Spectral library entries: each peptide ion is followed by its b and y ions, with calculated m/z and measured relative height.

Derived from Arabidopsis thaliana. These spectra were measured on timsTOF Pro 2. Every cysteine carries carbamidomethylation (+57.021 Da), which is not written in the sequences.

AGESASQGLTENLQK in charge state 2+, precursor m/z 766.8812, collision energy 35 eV
  388.255   646 y3
  503.210   838 b6
  732.389   957 y6
  845.473   999 y7
  902.494   144 y8
  1117.585   263 y10
  1188.622   329 y11

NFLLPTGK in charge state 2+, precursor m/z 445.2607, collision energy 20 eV
  305.182   999 y3
  375.203   750 b3
  402.235   535 y4
  515.319   862 y5
  628.403   440 y6

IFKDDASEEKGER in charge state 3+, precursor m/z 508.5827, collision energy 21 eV
  261.160   350 b2
  361.183   625 y3
  453.220   573 y8^2
  568.247   999 y10^2
  618.321   464 y5
  619.309   360 b5
  632.294   899 y11^2
  705.828   57 y12^2
  747.363   275 y6
  834.395   227 y7
  906.420   327 b8
  1135.486   260 y10

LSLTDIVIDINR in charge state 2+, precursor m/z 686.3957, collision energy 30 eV
  314.207   330 b3
  415.255   579 b4
  517.273   574 y4
  530.282   199 b5
  630.357   999 y5
  643.366   389 b6
  729.425   439 y6
  742.435   393 b7
  842.509   936 y7
  855.519   208 b8
  957.536   484 y8
  1058.584   411 y9
  1171.668   208 y10
  1258.700   108 y11

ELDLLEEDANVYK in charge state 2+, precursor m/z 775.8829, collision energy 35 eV
  358.161   999 b3
  471.245   220 b4
  842.414   899 b7
  967.437   889 y8
  1028.478   939 b9
  1080.521   659 y9
  1193.605   460 y10

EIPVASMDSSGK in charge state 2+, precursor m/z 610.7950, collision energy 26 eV
  493.225   593 y5
  510.292   448 b5
  624.266   649 y6
  711.298   541 y7
  782.335   425 y8
  881.403   504 y9
  978.456   999 y10

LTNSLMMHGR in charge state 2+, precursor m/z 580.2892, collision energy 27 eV
  232.140   802 y2
  500.240   759 y4
  631.280   766 y5
  744.364   678 y6
  831.396   860 y7
  928.438   430 b8
  945.439   999 y8

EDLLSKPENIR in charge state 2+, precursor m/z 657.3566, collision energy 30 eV
  245.077   800 b2
  358.161   561 b3
  471.245   678 b4
  558.277   129 b5
  628.341   999 y5
  756.436   520 y6
  843.468   263 y7
  956.552   292 y8

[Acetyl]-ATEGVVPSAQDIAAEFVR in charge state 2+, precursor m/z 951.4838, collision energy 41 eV
  344.145   479 b3
  401.167   642 b4
  421.256   584 y3
  500.235   999 b5
  599.304   608 b6
  621.336   432 y5
  692.373   561 y6
  783.388   532 b8
  920.484   467 y8
  1048.542   508 y9
  1119.579   579 y10
  1206.611   298 y11
  1303.664   397 y12
  1402.733   298 y13

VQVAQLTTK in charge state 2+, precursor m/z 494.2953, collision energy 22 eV
  228.134   536 b2
  349.208   420 y3
  462.292   353 y4
  590.351   441 y5
  661.388   530 y6
  760.456   999 y7
  888.515   359 y8

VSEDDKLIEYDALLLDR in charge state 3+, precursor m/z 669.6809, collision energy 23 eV
  316.150   355 b3
  403.230   609 y3
  515.259   177 b9^2
  516.314   821 y4
  546.204   254 b5
  554.288   680 y9^2
  654.304   768 b11^2
  689.822   567 b12^2
  700.435   384 y6
  746.364   999 b13^2
  846.446   893 y14^2
  859.448   899 b15^2
  916.962   644 b16^2
  954.483   502 y16^2
  978.525   438 y8
  1029.510   438 b9
  1192.573   319 b10
  1378.637   160 b12

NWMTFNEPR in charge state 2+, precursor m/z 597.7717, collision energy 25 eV
  272.172   825 y2
  432.170   580 b3
  533.218   741 b4
  662.326   638 y5
  763.373   999 y6
  894.414   806 y7
  923.372   71 b7

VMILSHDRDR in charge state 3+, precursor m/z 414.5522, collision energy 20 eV
  349.670   600 y5^2
  393.186   395 y6^2
  449.728   540 y7^2
  506.270   827 y8^2
  571.790   999 y9^2
  681.375   302 b6
  785.365   171 y6
  796.402   231 b7